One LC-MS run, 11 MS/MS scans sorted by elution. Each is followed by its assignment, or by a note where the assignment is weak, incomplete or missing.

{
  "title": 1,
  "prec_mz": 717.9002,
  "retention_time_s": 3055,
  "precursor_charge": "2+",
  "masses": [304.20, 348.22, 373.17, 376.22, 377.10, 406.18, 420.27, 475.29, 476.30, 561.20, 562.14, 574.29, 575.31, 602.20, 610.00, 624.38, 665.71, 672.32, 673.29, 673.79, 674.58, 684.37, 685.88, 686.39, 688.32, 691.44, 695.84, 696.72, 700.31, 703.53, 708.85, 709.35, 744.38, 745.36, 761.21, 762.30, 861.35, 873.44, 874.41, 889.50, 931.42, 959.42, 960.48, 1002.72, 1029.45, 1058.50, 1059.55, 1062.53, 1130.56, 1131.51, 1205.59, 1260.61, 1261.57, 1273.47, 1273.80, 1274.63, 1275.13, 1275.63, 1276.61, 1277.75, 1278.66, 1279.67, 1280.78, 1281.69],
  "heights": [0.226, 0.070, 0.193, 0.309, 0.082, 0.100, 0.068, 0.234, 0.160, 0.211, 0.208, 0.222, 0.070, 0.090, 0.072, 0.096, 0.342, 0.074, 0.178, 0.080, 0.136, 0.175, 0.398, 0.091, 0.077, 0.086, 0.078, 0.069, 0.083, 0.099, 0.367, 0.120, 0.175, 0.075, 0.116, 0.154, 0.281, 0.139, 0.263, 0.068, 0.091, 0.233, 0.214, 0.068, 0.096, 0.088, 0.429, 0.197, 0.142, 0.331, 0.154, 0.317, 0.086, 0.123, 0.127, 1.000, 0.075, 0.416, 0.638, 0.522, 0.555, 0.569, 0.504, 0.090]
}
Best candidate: [TMTpro]-AVVVAEGAEER via the M+1 peak
Posterior probability: 0.99
Close rivals: -
Molecular formula: C55[13C]7H105N15[15N]2O21
Cleavages seen: 7 of 10
Neutral mass: 1433.786 Da (M+1 peak)
Ions assigned: {"y2": 304.20, "y5": 561.20, "y7": 761.21, "y9": 959.42, "y10": 1058.50, "b1": 376.22, "b2": 475.29, "b3": 574.29, "b5": 744.38, "b6": 873.44, "b9": 1130.56, "y6-H2O": 672.32, "a1": 348.22, "y6-NH3 or b4": 673.29, "b1 iso1": 377.10, "b3 iso1": 575.31, "b5 iso1": 745.36}

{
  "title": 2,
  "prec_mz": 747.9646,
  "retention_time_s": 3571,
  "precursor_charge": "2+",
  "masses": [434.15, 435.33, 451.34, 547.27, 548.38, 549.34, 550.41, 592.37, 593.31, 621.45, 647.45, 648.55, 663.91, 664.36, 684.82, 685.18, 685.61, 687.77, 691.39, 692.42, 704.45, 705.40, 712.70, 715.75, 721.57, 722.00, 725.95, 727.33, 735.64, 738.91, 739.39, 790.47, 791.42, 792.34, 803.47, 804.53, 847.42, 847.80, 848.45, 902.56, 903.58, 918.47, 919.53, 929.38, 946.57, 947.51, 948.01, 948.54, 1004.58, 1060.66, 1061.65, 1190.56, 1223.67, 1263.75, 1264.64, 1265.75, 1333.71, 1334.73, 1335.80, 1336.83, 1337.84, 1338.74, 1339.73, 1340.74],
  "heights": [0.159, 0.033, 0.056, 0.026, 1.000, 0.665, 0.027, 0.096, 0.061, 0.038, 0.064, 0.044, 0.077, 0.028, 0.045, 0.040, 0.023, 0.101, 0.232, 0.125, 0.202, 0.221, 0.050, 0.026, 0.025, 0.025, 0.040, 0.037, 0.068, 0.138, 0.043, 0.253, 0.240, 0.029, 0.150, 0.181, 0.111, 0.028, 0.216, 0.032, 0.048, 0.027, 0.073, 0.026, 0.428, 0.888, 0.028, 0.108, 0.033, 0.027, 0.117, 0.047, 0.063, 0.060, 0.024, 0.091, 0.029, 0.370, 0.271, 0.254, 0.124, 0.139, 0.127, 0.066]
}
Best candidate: [TMTpro]-EGTVVGVPK[TMTpro] via the M+1 peak
Posterior probability: 0.99
Close rivals: -
Molecular formula: C55[13C]14H118N12[15N]4O19
Cleavages seen: 7 of 8
Neutral mass: 1493.915 Da (M+1 peak)
Ions assigned: {"y1": 451.34, "y2": 548.38, "y3": 647.45, "y4": 704.45, "y5": 803.47, "y6": 902.56, "y8": 1060.66, "b1": 434.15, "b3": 592.37, "b4": 691.39, "b5": 790.47, "b6": 847.42, "b7": 946.57, "b1 iso1": 435.33, "b4 iso1": 692.42}

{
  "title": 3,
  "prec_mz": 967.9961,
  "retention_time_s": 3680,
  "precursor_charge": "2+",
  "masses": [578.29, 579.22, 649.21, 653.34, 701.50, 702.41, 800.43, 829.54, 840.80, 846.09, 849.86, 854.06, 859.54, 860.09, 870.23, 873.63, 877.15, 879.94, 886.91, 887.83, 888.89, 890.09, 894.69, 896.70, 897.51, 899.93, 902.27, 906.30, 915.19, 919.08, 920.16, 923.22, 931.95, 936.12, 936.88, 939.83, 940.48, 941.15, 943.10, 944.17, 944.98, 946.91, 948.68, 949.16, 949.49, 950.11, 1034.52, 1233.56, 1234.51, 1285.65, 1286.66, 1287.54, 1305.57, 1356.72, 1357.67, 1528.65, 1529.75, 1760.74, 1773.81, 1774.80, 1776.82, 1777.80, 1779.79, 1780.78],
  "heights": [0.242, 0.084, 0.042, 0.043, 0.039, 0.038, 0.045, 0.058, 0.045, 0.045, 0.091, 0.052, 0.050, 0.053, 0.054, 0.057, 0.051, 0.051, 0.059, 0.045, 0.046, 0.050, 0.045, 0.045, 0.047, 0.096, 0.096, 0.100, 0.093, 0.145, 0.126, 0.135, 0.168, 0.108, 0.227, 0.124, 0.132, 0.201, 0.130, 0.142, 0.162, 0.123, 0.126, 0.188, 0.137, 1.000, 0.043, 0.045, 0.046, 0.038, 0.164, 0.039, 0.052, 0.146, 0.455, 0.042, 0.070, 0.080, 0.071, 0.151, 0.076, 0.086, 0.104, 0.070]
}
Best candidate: [TMTpro]-TGDAPASEAEAAALAER via the M+1 peak
Posterior probability: 0.30
Close rivals: -
Neutral mass: 1933.978 Da (M+1 peak)
Ions assigned: {"y7": 701.50, "y13": 1285.65, "y14": 1356.72, "y16": 1528.65, "b3": 578.29, "b4": 649.21, "b10": 1233.56, "b11-H2O": 1286.66, "b12-H2O": 1357.67, "b3 iso1": 579.22, "b11-H2O iso1": 1287.54}

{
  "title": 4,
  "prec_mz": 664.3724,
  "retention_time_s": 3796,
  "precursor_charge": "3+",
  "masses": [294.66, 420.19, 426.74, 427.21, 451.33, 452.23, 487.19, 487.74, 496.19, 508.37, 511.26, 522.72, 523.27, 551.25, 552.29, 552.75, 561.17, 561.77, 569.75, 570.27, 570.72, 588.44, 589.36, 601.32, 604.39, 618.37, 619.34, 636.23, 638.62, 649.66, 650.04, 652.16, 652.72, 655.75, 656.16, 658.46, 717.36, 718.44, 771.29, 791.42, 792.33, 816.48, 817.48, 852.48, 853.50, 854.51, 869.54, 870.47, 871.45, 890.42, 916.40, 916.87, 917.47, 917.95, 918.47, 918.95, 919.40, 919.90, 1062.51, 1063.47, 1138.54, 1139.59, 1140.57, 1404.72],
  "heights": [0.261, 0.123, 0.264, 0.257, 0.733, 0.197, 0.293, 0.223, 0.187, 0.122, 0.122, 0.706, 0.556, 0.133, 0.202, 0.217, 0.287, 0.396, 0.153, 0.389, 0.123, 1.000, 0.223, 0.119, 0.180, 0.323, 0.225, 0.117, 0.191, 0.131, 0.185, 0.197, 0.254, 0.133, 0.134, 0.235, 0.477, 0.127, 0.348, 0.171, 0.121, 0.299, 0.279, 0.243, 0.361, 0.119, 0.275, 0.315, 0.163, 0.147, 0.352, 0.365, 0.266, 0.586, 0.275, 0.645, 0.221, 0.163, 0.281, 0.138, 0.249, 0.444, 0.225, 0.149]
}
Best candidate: [TMTpro]-DGAN[Deamidated]GAVTAIVEHK[TMTpro]
Posterior probability: 0.90
Close rivals: -
Molecular formula: C74[13C]14H145N19[15N]4O28
Cleavages seen: 10 of 13
Neutral mass: 1990.095 Da
Ions assigned: {"y1": 451.33, "y2++": 294.66, "y3": 717.36, "y4": 816.48, "y7++": 551.25, "y8++": 601.32, "y9++": 636.23, "b1": 420.19, "b6": 791.42, "b7": 890.42, "b8++": 496.19, "b9": 1062.51, "b13++": 771.29, "y2-H2O": 570.27, "b8-H2O++": 487.19, "b9-H2O++": 522.72, "y2 or b10++": 588.44, "prec-H2O+++": 658.46, "y1 iso1": 452.23, "y3 iso1": 718.44, "b9 iso1": 1063.47}

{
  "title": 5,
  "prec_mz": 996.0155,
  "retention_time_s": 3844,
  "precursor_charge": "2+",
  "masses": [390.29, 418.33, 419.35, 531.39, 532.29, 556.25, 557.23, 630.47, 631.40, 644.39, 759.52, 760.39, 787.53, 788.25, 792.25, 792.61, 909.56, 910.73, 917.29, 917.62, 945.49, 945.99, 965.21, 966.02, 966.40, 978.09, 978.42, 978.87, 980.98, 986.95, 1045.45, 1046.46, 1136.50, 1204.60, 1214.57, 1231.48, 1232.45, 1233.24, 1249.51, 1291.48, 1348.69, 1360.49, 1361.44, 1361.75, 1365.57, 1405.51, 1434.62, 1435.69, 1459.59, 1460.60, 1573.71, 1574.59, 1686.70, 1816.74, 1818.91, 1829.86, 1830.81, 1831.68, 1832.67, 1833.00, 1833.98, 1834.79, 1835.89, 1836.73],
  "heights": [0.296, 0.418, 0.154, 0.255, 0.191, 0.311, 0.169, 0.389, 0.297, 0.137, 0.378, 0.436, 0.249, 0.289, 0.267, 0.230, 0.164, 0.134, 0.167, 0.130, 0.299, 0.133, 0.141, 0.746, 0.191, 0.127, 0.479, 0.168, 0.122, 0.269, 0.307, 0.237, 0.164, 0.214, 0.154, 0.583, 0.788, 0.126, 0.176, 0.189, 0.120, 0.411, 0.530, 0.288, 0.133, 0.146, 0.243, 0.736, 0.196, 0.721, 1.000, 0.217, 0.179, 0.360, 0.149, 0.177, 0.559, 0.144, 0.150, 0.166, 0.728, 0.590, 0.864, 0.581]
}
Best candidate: [TMTpro]-LLVEGEEESGSPHFR via the M+1 peak
Posterior probability: 0.99
Close rivals: -
Molecular formula: C81[13C]7H137N21[15N]2O29
Cleavages seen: 6 of 14
Neutral mass: 1990.016 Da (M+1 peak)
Ions assigned: {"y4": 556.25, "y9": 1045.45, "y11": 1231.48, "y12": 1360.49, "y13": 1459.59, "b1": 418.33, "b2": 531.39, "b3": 630.47, "b4": 759.52, "b6": 945.49, "b11": 1434.62, "y11-NH3": 1214.57, "a1": 390.29, "a6": 917.62, "b1 iso1": 419.35, "y9 iso1": 1046.46}

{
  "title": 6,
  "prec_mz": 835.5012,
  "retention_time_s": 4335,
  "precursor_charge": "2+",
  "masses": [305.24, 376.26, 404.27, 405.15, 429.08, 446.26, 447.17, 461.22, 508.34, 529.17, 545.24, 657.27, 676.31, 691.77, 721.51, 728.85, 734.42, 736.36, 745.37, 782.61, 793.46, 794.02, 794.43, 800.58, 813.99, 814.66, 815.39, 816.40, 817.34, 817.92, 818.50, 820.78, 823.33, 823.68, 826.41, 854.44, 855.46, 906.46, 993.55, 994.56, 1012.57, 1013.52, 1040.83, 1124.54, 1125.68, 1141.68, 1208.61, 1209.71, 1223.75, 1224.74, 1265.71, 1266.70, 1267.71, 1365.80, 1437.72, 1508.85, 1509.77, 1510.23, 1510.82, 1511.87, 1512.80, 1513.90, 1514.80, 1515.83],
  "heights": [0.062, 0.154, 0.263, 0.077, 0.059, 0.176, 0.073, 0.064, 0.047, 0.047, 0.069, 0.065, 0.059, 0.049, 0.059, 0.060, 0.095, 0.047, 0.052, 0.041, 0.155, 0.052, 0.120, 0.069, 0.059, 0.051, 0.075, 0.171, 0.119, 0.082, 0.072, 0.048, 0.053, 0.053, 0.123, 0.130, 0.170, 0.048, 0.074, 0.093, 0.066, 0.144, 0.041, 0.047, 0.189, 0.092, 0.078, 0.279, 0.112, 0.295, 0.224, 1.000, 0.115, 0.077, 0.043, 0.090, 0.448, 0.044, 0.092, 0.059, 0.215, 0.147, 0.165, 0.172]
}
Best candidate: [TMTpro]-VGPVSAPLVVPSSR via the M+1 peak
Posterior probability: 0.60
Close rivals: -
Neutral mass: 1668.988 Da (M+1 peak)
Ions assigned: {"y4": 446.26, "y5": 545.24, "y8": 854.44, "y10": 1012.57, "y12": 1208.61, "y13": 1265.71, "b1": 404.27, "b2": 461.22, "b4": 657.27, "b6": 815.39, "b9": 1124.54, "b10": 1223.75, "y10-H2O": 994.56, "a1": 376.26, "b1 iso1": 405.15, "y4 iso1": 447.17}

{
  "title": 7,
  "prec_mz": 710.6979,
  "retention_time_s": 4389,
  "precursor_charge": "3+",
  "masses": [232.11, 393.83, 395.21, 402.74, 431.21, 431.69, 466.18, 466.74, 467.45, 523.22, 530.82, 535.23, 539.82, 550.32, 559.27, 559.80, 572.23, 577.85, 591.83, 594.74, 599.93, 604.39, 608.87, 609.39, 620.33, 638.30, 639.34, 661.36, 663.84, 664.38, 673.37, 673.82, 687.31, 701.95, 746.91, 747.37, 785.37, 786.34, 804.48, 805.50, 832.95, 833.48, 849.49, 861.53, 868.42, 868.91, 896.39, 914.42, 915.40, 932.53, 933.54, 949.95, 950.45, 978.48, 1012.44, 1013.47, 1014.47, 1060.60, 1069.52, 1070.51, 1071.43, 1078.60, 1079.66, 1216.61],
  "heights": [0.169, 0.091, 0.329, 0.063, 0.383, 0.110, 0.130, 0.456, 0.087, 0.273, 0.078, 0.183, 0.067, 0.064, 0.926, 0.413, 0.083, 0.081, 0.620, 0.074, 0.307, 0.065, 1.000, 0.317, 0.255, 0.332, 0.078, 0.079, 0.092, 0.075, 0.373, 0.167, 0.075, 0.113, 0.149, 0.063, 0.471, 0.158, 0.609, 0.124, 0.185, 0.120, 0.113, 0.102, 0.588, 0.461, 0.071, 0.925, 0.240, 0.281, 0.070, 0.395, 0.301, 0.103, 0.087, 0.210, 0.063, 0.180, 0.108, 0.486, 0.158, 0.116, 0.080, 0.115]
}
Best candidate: [TMTpro]-LADTVGAQGVEFN[Deamidated]GAYGR
Posterior probability: 0.98
Close rivals: -
Molecular formula: C87[13C]7H145N23[15N]2O31
Cleavages seen: 14 of 17
Neutral mass: 2129.072 Da
Ions assigned: {"y2": 232.11, "y3": 395.21, "y4": 466.18, "y5": 523.22, "y6": 638.30, "y7": 785.37, "y8": 914.42, "y9": 1013.47, "y10": 1070.51, "y11++": 599.93, "y13++": 663.84, "b3": 604.39, "b5++": 402.74, "b6": 861.53, "b7": 932.53, "b8": 1060.60, "b8++": 530.82, "b9++": 559.27, "b10": 1216.61, "b10++": 608.87, "b11++": 673.37, "b12++": 746.91, "b14++": 832.95, "b15++": 868.42, "b16++": 949.95, "b17++": 978.48, "y6-H2O": 620.33, "y8-H2O": 896.39, "b4-H2O": 687.31, "b9-H2O++": 550.32, "b5 or b13++": 804.48, "y6 iso1": 639.34, "y7 iso1": 786.34, "y8 iso1": 915.40, "b7 iso1": 933.54, "y9 iso1": 1014.47, "y10 iso1": 1071.43}

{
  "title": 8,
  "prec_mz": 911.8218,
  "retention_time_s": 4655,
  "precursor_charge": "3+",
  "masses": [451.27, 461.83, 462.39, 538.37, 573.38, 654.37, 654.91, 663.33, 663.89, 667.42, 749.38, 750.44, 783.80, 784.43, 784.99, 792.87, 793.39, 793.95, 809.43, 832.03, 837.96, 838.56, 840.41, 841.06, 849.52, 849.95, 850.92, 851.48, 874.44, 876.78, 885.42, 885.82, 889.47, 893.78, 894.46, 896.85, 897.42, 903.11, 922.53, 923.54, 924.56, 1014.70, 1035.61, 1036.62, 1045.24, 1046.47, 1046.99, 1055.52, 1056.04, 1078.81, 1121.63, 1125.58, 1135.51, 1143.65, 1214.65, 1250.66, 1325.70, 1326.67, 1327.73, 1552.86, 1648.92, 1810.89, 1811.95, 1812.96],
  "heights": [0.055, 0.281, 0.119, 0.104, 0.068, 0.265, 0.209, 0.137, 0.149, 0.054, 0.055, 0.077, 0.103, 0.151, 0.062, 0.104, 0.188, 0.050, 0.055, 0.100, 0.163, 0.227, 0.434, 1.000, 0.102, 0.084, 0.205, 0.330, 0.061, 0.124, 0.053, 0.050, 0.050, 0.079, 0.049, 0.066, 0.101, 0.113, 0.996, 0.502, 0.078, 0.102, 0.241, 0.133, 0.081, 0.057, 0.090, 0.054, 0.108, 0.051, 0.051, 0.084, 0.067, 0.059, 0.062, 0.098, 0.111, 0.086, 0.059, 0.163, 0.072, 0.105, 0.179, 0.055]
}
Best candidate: [TMTpro]-AEIETNYTVGDSIIPGTESK[TMTpro] via the M+1 peak
Posterior probability: 0.90
Close rivals: -
Molecular formula: C107[13C]14H196N24[15N]4O42
Cleavages seen: 10 of 19
Neutral mass: 2732.444 Da (M+1 peak)
Ions assigned: {"y1": 451.27, "y2": 538.37, "y3": 667.42, "y6": 922.53, "y6++": 461.83, "y7": 1035.61, "y14++": 885.82, "b7": 1125.58, "b9": 1325.70, "b9++": 663.33, "b11++": 749.38, "b12++": 793.39, "b13++": 849.52, "b14": 1810.89, "y4-H2O": 750.44, "b12-H2O++": 783.80, "b13-H2O++": 840.41, "y6 iso1": 923.54, "y7 iso1": 1036.62, "b9 iso1": 1326.67}

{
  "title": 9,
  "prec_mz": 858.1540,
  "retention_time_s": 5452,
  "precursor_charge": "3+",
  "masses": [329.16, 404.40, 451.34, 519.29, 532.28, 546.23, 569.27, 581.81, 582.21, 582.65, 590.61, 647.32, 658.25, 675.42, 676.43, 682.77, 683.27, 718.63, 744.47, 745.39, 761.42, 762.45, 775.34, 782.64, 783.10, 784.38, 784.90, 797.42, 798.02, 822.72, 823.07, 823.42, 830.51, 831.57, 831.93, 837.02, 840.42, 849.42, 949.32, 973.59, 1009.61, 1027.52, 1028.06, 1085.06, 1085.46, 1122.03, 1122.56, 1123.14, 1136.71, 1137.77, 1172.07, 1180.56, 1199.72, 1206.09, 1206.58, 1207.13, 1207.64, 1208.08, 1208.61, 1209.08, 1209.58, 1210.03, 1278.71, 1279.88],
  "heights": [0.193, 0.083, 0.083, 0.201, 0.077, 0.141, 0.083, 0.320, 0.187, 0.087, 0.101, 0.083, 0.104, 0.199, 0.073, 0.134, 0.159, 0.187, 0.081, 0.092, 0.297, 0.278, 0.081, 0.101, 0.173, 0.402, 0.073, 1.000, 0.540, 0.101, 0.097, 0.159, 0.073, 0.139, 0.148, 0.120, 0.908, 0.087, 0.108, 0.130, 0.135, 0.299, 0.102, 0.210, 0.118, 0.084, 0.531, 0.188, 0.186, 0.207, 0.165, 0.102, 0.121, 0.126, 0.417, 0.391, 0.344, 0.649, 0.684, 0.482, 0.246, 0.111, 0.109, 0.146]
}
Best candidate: [TMTpro]-VDGVSMDTALAAYLVK[TMTpro]PGR via the M+1 peak
Posterior probability: 0.99
Close rivals: -
Molecular formula: C102[13C]14H193N25[15N]4O33S
Cleavages seen: 12 of 18
Neutral mass: 2571.440 Da (M+1 peak)
Ions assigned: {"y3": 329.16, "y4": 761.42, "y6": 973.59, "y7": 1136.71, "y9": 1278.71, "y12++": 782.64, "y13++": 840.42, "y15++": 949.32, "y17++": 1027.52, "y18++": 1085.06, "b1": 404.40, "b2": 519.29, "b4": 675.42, "b9": 1180.56, "b10++": 647.32, "b11++": 682.77, "b12++": 718.63, "b16++": 1122.56, "b9-H2O++": 581.81, "y4-NH3 or b5-H2O": 744.47, "b4 iso1": 676.43}

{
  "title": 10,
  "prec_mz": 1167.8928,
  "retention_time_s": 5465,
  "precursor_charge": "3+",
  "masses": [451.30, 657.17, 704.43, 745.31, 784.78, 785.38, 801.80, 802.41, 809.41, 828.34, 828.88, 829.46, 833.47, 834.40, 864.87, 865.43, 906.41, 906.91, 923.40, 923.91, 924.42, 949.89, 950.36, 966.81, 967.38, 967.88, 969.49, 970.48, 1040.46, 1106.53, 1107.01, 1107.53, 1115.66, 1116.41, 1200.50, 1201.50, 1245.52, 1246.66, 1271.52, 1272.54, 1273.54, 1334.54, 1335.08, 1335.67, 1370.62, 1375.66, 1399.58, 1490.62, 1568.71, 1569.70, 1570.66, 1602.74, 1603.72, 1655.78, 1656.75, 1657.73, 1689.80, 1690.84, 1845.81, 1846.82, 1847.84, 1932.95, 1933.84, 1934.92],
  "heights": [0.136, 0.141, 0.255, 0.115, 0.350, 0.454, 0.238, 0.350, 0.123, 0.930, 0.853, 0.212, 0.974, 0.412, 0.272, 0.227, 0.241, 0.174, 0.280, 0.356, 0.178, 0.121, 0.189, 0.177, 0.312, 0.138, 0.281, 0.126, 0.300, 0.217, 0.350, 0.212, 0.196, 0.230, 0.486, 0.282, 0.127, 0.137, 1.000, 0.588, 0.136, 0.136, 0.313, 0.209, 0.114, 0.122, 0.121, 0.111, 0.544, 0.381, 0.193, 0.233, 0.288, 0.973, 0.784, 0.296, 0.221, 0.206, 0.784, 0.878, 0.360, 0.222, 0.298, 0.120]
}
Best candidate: [TMTpro]-WNVEPWEEDLSGVSPTVAC[Carbamidomethyl]AC[Carbamidomethyl]DQDK[TMTpro] via the M+1 peak
Posterior probability: 0.99
Close rivals: -
Molecular formula: C139[13C]14H232N34[15N]4O51S2
Cleavages seen: 16 of 24
Neutral mass: 3500.657 Da (M+1 peak)
Ions assigned: {"y1": 451.30, "y4": 809.41, "y5": 969.49, "y6": 1040.46, "y7": 1200.50, "y8": 1271.52, "y9": 1370.62, "y11": 1568.71, "y11++": 784.78, "y12": 1655.78, "y12++": 828.34, "y14++": 906.41, "y15++": 950.36, "y21++": 1335.08, "y22++": 1399.58, "b3": 704.43, "b4": 833.47, "b6": 1116.41, "b7": 1245.52, "b9++": 745.31, "b10": 1602.74, "b11": 1689.80, "b13": 1845.81, "b13++": 923.91, "b14": 1932.95, "b14++": 967.38, "b17++": 1115.66, "b12-H2O++": 864.87, "b17-H2O++": 1106.53, "b4 iso1": 834.40, "y5 iso1": 970.48, "y7 iso1": 1201.50, "y8 iso1": 1272.54, "y11 iso1": 1569.70, "b10 iso1": 1603.72, "y12 iso1": 1656.75, "b11 iso1": 1690.84, "b13 iso1": 1846.82, "b14 iso1": 1933.84}

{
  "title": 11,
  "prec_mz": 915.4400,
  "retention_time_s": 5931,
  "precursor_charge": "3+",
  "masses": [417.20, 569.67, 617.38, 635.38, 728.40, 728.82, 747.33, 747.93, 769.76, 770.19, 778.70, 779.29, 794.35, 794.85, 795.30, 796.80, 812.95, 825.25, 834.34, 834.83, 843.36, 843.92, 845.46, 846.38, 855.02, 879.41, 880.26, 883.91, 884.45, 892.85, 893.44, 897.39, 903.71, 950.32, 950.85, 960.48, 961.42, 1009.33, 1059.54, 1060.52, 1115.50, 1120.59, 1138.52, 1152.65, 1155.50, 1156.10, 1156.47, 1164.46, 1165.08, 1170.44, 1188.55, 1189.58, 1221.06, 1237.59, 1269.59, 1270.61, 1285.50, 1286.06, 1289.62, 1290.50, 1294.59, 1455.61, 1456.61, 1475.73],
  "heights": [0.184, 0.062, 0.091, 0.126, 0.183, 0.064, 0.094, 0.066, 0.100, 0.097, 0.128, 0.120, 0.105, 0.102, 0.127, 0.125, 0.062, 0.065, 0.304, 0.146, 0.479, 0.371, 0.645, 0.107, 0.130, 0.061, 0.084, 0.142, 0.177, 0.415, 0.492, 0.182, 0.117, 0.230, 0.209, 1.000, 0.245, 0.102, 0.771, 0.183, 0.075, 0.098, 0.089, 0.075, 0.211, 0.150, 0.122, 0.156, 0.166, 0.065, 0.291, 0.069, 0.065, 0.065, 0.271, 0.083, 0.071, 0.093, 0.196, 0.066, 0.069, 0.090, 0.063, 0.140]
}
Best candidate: DHIEGEIQSFLGETEVDPMTVLER
Posterior probability: 0.99
Close rivals: -
Molecular formula: C118H186N30O43S
Cleavages seen: 14 of 23
Neutral mass: 2743.298 Da
Ions assigned: {"y3": 417.20, "y5": 617.38, "y7": 845.46, "y8": 960.48, "y9": 1059.54, "y10": 1188.55, "y11": 1289.62, "y13": 1475.73, "y14++": 795.30, "b7": 794.35, "b9": 1009.33, "b11": 1269.59, "b11++": 635.38, "b13": 1455.61, "b13++": 728.40, "b14++": 778.70, "b15++": 843.36, "b16++": 892.85, "b17++": 950.32, "b20++": 1115.50, "b21++": 1164.46, "b22++": 1221.06, "b23++": 1286.06, "y22-H2O++": 1237.59, "b10-H2O": 1138.52, "b15-H2O++": 834.34, "b16-H2O++": 883.91, "b21-H2O++": 1155.50, "y7 iso1": 846.38, "y8 iso1": 961.42, "y9 iso1": 1060.52, "y10 iso1": 1189.58, "b11 iso1": 1270.61, "y11 iso1": 1290.50, "b13 iso1": 1456.61}

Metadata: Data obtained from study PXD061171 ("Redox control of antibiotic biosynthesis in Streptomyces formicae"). organism=Streptomyces formicae. Sample details: material: whole-cell biomass; medium: SFM agar; time: 5 days growth. Enzyme: trypsin. Peptides were fragmented with CID and the spectra were recorded on Orbitrap Eclipse. Fragments were measured at unit resolution, so match them within 0.5 m/z.